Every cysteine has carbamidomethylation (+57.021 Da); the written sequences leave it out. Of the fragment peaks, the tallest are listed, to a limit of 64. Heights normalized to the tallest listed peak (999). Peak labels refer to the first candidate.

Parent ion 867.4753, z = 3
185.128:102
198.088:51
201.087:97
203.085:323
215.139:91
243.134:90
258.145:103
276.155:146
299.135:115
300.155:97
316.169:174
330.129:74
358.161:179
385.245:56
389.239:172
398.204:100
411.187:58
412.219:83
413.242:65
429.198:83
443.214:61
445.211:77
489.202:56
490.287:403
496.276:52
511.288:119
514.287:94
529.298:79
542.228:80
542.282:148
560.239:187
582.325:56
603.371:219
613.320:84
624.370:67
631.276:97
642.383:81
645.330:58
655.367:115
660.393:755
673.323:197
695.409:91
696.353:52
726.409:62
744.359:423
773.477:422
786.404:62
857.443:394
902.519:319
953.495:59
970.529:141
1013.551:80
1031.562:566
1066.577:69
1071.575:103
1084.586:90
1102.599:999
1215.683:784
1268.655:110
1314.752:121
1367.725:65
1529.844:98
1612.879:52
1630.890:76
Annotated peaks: 276.155 -> y_2 +EK | 389.239 -> y_3 +L | 490.287 -> y_4 +T | 603.371 -> y_5 +L | 660.393 -> y_6 +G | 773.477 -> y_7 +I | 902.519 -> y_8 +E | 1031.562 -> y_9 +E | 1102.599 -> y_10 +A | 1215.683 -> y_11 +I | 1314.752 -> y_12 +V | 1529.844 -> y_15 +GGT | 1630.890 -> y_16 +T | 203.085 -> b_2 +AM | 316.169 -> b_3 +L | 445.211 -> b_4 +E | 560.239 -> b_5 +D | 673.323 -> b_6 +I | 744.359 -> b_7 +A | 857.443 -> b_8 +I | 970.529 -> b_9 +L | 1071.575 -> b_10 +T | 258.145 -> y_2-H2O | 642.383 -> y_6-H2O | 1013.551 -> y_9-H2O | 1084.586 -> y_10-H2O | 1612.879 -> y_16-H2O | 542.228 -> b_5-H2O | 1268.655 -> b_13-H2O | 1367.725 -> b_14-H2O | 645.330 -> a_6 | 185.128 -> internal IA | 201.087 -> internal AE | 215.139 -> internal LT | 243.134 -> internal LE | 300.155 -> internal DIA | 330.129 -> internal AEE | 358.161 -> internal LED | 385.245 -> internal ILTG | 413.242 -> internal DIAI | 429.198 -> internal EDIA | 443.214 -> internal IAEE | 489.202 -> internal MLED
Proposed sequence: AMLEDIAILTGGTVIAEEIGLTLEK
Certainty: almost certain
Monoisotopic mass: 2599.4030 Da
Mass error: +0.4 ppm
Explained intensity: 84%
Bonds covered: 20 of 24
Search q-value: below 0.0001
Protein: Chaperonin GroEL (groEL, Q0KDR7)
Protein's organism: Cupriavidus necator

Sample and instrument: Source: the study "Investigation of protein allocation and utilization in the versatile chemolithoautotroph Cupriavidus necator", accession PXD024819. Origin (species): Cupriavidus necator H16. Experimental condition: strain: H16 (DSM 428); genome: GCA_000009285.2; material: whole cells; setting: chemostat steady state; medium: minimal medium, ammonium limitation (fructose carbon source); dilution rate: 0.25 per hour. The proteins were cleaved with trypsin. Instrument = Q Exactive HF; fragmentation = HCD.